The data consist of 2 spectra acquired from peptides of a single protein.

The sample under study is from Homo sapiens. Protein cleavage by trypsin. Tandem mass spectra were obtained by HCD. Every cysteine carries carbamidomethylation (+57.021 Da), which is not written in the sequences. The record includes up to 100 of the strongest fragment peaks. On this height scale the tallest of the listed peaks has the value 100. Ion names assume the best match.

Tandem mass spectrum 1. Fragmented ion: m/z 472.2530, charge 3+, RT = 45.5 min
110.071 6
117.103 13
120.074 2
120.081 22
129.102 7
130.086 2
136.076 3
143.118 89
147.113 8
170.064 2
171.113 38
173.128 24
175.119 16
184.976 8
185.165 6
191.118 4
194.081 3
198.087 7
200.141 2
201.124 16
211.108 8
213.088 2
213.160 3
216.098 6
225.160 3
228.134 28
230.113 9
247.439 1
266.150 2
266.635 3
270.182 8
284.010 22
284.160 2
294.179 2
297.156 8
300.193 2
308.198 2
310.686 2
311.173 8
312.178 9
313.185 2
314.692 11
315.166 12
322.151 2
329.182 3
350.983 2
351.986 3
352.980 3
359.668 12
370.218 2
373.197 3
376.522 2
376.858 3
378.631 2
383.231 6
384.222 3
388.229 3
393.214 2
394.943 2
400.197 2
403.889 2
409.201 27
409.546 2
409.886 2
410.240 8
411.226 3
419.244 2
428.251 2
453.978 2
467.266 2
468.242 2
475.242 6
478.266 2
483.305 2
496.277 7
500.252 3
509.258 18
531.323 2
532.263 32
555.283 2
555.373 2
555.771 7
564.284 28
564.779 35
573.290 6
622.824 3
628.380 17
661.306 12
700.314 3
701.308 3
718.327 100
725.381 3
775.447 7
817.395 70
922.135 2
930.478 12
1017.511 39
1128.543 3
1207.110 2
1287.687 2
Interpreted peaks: 175.12: y1; 312.18: y2; 475.24: y3; 532.26: y4; 266.64: y4²⁺; 661.31: y5; 718.33: y6; 359.67: y6²⁺; 817.40: y7; 409.20: y7²⁺; 930.48: y8; 1017.51: y9; 509.26: y9²⁺; 573.29: y10²⁺; 622.82: y11²⁺; 171.11: b2; 270.18: b3; 500.25: y9-H2O²⁺; 1128.54: y10-NH3; 564.28: y10-H2O²⁺; 564.78: y10-NH3²⁺; 467.27: b5-H2O; 468.24: b5-NH3; 143.12: a2; 173.13: int SI-CO; 185.17: int IV-CO; 198.09: int QS-H2O; 200.14: int VQ-CO; 201.12: int SI; 213.16: int IV; 216.10: int QS; 228.13: int VQ; 297.16: int VQS-H2O; 300.19: int SIV; 311.17: int QSI-H2O; 315.17: int VQS; 329.18: int QSI; 428.25: int IVQS; 110.07: imm(H); 136.08: imm(Y)
Suggested sequence: GIVQSIVGQ[+0.9840]GYHR
Posterior probability: 0.99
Alternative assignments: nothing close

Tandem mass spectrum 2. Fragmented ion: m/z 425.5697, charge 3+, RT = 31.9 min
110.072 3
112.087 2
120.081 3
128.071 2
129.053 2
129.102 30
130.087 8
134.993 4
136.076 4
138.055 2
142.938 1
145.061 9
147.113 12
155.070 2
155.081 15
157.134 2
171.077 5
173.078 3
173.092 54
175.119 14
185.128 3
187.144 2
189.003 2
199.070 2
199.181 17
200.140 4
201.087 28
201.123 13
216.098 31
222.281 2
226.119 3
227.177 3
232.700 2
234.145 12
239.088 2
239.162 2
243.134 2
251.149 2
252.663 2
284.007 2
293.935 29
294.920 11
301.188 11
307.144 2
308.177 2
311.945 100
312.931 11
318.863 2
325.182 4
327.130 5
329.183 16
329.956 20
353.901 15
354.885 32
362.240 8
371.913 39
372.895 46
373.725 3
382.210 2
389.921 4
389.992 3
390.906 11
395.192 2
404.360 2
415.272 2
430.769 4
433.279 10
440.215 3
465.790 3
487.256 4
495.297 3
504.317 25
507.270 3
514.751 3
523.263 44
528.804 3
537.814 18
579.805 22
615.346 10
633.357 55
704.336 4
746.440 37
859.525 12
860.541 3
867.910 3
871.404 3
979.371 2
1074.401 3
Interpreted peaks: 147.11: y1; 234.15: y2; 362.24: y3; 433.28: y4; 504.32: y5; 252.66: y5²⁺; 633.36: y6; 746.44: y7; 373.73: y7²⁺; 859.53: y8; 465.79: y9²⁺; 537.81: y11²⁺; 201.09: b2; 129.10: y1-H2O; 130.09: y1-NH3; 415.27: y4-H2O; 615.35: y6-H2O; 308.18: y6-H2O²⁺; 528.80: y11-H2O²⁺; 327.13: b4-H2O; 173.09: a2; 216.10: int SGA; 329.18: int SGAL
Suggested sequence: AESGALIEAAKSK
Posterior probability: 0.99
Alternative assignments: nothing close

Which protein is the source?
CCR4-NOT transcription complex subunit 10 (CNOT10, Q9H9A5).

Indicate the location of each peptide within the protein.
AESGALIEAAKSK (205-217), GIVQSIVGQGYHR (419-431).

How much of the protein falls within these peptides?
The peptides include 26 of the 744 residues of the protein (3%).